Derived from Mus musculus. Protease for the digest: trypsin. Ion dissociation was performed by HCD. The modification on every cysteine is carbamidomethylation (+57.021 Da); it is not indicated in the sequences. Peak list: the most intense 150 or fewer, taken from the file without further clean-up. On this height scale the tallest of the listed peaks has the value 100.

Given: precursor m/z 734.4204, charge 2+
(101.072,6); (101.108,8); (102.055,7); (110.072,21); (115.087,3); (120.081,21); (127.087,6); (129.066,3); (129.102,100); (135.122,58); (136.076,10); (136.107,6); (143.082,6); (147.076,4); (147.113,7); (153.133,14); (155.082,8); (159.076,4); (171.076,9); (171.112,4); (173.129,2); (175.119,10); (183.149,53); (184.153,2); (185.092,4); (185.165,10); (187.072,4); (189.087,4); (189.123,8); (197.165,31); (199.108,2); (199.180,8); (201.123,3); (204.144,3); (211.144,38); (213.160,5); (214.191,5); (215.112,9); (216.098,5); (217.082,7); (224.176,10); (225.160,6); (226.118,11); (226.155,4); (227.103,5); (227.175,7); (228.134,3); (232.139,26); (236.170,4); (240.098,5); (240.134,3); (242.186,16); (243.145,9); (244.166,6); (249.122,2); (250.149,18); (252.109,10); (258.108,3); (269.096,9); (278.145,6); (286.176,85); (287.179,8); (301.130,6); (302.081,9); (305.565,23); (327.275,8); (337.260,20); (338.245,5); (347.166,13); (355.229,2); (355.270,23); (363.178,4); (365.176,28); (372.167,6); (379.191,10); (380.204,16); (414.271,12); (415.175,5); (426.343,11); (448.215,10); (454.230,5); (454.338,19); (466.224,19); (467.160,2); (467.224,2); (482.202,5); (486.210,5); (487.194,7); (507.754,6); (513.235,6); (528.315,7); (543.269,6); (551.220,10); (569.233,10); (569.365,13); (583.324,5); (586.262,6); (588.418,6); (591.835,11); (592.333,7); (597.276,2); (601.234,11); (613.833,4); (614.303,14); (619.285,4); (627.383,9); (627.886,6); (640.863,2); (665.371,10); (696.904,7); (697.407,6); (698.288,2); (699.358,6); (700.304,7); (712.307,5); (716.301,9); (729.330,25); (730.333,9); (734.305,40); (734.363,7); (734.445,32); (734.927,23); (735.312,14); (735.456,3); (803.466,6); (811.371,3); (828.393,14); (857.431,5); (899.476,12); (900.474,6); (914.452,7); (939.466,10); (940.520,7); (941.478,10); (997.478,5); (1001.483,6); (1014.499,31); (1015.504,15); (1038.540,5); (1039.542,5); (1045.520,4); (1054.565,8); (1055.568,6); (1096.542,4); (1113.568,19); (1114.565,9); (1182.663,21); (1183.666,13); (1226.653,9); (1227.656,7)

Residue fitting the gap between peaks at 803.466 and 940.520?
A gap of 137.054 fits histidine (H), residue mass 137.059.

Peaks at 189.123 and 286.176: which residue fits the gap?
The spacing comes out at 97.053. That corresponds to proline (P), residue mass 97.053.

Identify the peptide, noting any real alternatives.
1) KLIVDAYHNKPIG, very strong

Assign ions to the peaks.
189.123 y2 +IG; 286.176 y3 +P; 414.271 y4 +K; 528.315 y5 +N; 665.371 y6 +H; 899.476 y8 +AY; 1014.499 y9 +D; 507.754 y9^2; 1113.568 y10 +V; 1226.653 y11 +I; 613.833 y11^2; 242.186 b2 +KL; 355.270 b3 +I; 454.338 b4 +V; 569.365 b5 +D; 803.466 b7 +AY; 940.520 b8 +H; 1054.565 b9 +N; 1182.663 b10 +K; 591.835 b10^2; 696.904 b12^2 +PI; 171.112 y2-H2O; 997.478 y9-NH3; 1096.542 y10-NH3; 224.176 b2-H2O; 225.160 b2-NH3; 337.260 b3-H2O; 338.245 b3-NH3; 583.324 b10-NH3^2; 101.108 a1; 214.191 a2; 327.275 a3; 426.343 a4; 372.167 int AYH; 380.204 int HNK; 415.175 int YHN; 486.210 int AYHN; 487.194 int DAYH; 543.269 int YHNK; 110.072 immonium H; 136.076 immonium Y; 287.179 y3+i; 592.333 b10^2+i; 697.407 b12^2+i; 900.474 y8+i; 1015.504 y9+i; 1055.568 b9+i; 1114.565 y10+i; 1183.666 b10+i; 1227.656 y11+i

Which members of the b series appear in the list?
b2, b3, b4, b5, b7, b8, b9, b10 and b12.